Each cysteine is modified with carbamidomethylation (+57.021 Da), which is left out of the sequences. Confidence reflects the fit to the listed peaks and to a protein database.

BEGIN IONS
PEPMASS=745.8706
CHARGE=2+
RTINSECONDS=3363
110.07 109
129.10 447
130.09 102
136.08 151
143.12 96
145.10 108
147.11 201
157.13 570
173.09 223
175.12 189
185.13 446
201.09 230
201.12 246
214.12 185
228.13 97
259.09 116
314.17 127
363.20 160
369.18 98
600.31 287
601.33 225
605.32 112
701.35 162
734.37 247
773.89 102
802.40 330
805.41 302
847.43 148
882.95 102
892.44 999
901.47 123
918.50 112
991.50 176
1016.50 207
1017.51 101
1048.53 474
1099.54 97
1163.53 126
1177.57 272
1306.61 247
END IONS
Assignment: AIEEGVSAEEISTR 99%
Mods: none | Calculated mass: 1489.7260 Da | Intensity explained: 60% | Backbone bonds with an ion: 10 of 13 | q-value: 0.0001 | Observed mass: 1489.727 Da | Order taken from the database: A1-I2, E10-I11, S12-T13
Interpreted peaks: a2 157.13; internal AE-CO 173.09; y1 175.12; b2 185.13; internal AE 201.09; internal IS 201.12; internal EE 259.09; b3 314.17; y3 363.20; y5 605.32; y13-H2O(2+) 701.35; y6 734.37; y7 805.41; y8 892.44; y9 991.50; y10 1048.53; y11 1177.57; y12 1306.61
Probably co-isolated: GGVIM(ox)DVTTPEQAR (2+), giving b3 214.12; y5 600.31; y7 802.40; y8 901.47; y9 1016.50; y10 1163.53

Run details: The proteins had been digested by trypsin.